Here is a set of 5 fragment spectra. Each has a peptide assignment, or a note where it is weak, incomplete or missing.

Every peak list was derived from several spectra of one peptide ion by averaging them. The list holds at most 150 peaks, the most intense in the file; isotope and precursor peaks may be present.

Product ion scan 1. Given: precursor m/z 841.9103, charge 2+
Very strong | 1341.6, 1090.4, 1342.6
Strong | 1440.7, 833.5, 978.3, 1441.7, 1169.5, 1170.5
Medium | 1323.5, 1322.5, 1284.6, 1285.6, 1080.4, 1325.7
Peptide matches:
- NQVGDNYYRPDLTK	90%
PTMs: none
Intensity explained: 66%
Explained peaks: 1169.5 y9, 1170.5 y9 isotope, 1284.6 y10, 1285.6 y10 isotope, 1322.5 b11, 1323.5 y11-H2O, 1341.6 y11, 1342.6 y11 isotope, 1440.7 y12, 1441.7 y12 isotope

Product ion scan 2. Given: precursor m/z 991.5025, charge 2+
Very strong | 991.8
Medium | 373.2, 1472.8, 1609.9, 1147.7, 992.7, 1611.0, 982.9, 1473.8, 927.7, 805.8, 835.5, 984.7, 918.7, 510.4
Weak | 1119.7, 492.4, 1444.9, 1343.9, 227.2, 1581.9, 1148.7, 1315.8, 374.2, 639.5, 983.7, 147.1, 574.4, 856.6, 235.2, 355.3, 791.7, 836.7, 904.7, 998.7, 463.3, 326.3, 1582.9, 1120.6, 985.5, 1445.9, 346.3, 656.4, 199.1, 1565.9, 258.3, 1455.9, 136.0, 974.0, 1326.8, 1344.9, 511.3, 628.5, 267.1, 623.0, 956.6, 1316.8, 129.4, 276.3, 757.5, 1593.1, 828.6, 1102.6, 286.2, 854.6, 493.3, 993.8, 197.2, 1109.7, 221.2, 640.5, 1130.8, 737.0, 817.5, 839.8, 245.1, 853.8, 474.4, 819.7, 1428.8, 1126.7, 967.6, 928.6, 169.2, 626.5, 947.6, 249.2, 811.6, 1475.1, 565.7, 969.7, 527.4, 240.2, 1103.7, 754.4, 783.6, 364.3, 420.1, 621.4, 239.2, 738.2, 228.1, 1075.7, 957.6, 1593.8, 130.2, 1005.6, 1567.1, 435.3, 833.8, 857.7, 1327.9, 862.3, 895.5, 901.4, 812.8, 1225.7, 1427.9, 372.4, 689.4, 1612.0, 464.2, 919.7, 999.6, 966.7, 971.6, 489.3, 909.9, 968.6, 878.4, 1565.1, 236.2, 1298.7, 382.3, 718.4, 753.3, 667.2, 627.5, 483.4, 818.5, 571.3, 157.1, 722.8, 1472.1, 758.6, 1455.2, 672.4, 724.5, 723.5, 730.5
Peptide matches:
- RELQETVQYPVEHPEK	99%
PTMs: none
Intensity explained: 46%
Explained peaks: 130.2 y1-NH3, 147.1 y1, 276.3 y2, 286.2 b2, 355.3 y3-H2O, 373.2 y3, 374.2 y3 isotope, 382.3 b3-NH3, 492.4 y4-H2O, 527.4 b4, 574.4 b9++, 621.4 y5-H2O, 628.5 a5, 656.4 b5, 757.5 b6, 758.6 b6 isotope, 805.8 b13++, 817.5 y7-H2O, 828.6 a7, 835.5 y7, 836.7 y7 isotope, 856.6 b7, 857.7 b7 isotope, 904.7 y15-H2O++, 918.7 b15++, 956.6 a8, 967.6 b8-NH3, 968.6 b8-NH3 isotope, 982.9 prec-H2O++, 984.7 b8, 985.5 b8 isotope, 998.7 y8, 999.6 y8 isotope, 1119.7 a9, 1126.7 y9, 1147.7 b9, 1148.7 b9 isotope, 1225.7 y10, 1315.8 a11, 1343.9 b11, 1344.9 b11 isotope, 1444.9 a12, 1472.8 b12, 1473.8 b12 isotope, 1565.9 y13-H2O, 1581.9 a13, 1609.9 b13, 1611.0 b13 isotope

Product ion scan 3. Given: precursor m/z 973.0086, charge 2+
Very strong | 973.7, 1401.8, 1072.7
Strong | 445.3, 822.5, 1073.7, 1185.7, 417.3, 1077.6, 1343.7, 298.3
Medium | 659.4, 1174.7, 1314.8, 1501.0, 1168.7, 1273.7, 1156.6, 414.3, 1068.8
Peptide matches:
- M[Oxidation]SPLVSELHLYDIANVK	90%
PTMs: oxidation on M1
Intensity explained: 63%
Explained peaks: 414.3 y4-NH3, 417.3 a4, 445.3 b4, 659.4 y6, 822.5 y7, 1072.7 y9, 1073.7 y9 isotope, 1168.7 y10-NH3, 1185.7 y10, 1314.8 y11, 1401.8 y12, 1501.0 y13

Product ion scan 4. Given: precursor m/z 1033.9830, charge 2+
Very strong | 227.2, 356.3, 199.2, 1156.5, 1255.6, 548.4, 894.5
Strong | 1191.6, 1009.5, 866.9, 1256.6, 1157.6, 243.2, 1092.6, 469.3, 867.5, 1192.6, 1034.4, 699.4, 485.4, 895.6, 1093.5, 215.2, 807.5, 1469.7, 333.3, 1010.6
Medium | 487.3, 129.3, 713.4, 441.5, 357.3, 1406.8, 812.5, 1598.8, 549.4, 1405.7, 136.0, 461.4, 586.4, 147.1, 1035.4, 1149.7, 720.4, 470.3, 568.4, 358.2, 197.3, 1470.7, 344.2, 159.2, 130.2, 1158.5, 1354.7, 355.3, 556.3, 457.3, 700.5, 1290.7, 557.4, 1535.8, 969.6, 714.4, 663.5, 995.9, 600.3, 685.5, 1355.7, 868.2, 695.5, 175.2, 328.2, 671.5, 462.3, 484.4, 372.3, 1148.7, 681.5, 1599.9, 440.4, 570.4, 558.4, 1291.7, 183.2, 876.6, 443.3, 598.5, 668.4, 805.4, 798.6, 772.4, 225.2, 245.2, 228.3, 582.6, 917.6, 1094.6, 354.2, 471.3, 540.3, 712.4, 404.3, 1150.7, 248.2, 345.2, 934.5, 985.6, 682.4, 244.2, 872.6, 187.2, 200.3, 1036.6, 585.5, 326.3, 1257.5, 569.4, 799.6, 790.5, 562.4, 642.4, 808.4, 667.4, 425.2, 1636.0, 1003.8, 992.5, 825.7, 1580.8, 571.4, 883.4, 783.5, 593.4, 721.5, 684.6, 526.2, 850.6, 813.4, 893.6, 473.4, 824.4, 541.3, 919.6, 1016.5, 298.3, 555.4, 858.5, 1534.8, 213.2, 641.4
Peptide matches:
- LLEIEDVVM[Oxidation]DSSGDSGAWK	99%
PTMs: oxidation on M9
Intensity explained: 43%
Explained peaks: 147.1 y1, 159.2 imm W, 199.2 a2, 227.2 b2, 328.2 a3, 333.3 y2, 356.3 b3, 357.3 b3 isotope, 404.3 y3, 443.3 y4-H2O, 461.4 y4, 469.3 b4, 548.4 y5, 549.4 y5 isotope, 570.4 a5, 598.5 b5, 663.5 y6, 695.5 b6-H2O, 713.4 b6, 720.4 y7, 721.5 y7 isotope, 790.5 y8-NH3, 807.5 y8, 808.4 y8 isotope, 812.5 b7, 813.4 b7 isotope, 893.6 b8-H2O, 894.5 y9, 895.6 y9 isotope, 992.5 y10-NH3, 1009.5 y10, 1010.6 y10 isotope, 1156.5 y11, 1157.6 y11 isotope, 1255.6 y12, 1256.6 y12 isotope, 1354.7 y13, 1355.7 y13 isotope, 1469.7 y14, 1470.7 y14 isotope, 1580.8 y15-H2O, 1598.8 y15, 1599.9 y15 isotope

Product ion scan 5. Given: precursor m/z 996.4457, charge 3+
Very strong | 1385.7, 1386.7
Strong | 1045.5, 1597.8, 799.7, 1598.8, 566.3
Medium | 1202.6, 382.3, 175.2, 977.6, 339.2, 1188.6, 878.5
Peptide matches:
- NPAVMIHENGAAGQPDPSGVNSYDDEFR	60%
Explained peaks: 175.2 y1, 382.3 b4, 566.3 y4, 799.7 y14++, 1045.5 y8, 1188.6 b12-NH3, 1202.6 b24-H2O++, 1385.7 y12, 1386.7 y12 isotope, 1597.8 y14, 1598.8 y14 isotope

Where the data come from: The biological source of the sample is Zea mays. The spectra were recorded with HCD fragmentation. Fragment tolerance: 0.5 m/z.